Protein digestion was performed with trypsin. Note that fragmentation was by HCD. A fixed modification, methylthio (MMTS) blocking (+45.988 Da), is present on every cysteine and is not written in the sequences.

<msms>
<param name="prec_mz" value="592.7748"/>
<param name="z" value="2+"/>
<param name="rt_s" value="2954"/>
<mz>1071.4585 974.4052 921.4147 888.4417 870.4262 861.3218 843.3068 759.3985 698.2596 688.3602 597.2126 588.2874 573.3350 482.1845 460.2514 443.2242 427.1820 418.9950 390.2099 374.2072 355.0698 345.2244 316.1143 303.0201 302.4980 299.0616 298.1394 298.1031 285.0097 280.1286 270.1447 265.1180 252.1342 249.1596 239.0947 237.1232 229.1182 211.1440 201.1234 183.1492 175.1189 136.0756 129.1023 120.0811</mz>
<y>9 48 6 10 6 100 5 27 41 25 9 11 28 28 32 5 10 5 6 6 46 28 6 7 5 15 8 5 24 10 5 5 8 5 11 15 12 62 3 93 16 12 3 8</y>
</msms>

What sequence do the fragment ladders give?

The precursor's neutral mass is 1183.535 Da, given m/z 592.7748 and charge 2+.

Beginning at water plus a proton (19.018), read the y ions from the C-terminus:
y1 175.1189: +156.1011 = R
y? 482.1845: +307.0656 = a gap, not read here
y? 597.2126: +115.0281 = D
y? 698.2596: +101.0470 = T
y? 861.3218: +163.0622 = Y
y? 974.4052: +113.0834 = L/I
y? 1071.4585: +97.0533 = P
Spacing between the final y ion and MH+: 113.08 = L/I

Combined: LPLYTD(307.0656 Da)R. These steps give only the mass of each gap. I and L are not distinguished.

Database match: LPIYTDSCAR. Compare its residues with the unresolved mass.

307.0656 = SC(+45.99)A (calculated 307.066)
The peptide's calculated mass is 1183.537 Da.

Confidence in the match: 0.99
Explained peaks: 136.08 immonium Y, 175.12 y1, 183.15 a2, 211.14 b2, 237.12 int YT-28, 265.12 int YT, 374.21 int PIY, 482.18 y4, 597.21 y5, 698.26 y6, 843.31 y7-18, 861.32 y7, 974.41 y8, 1071.46 y9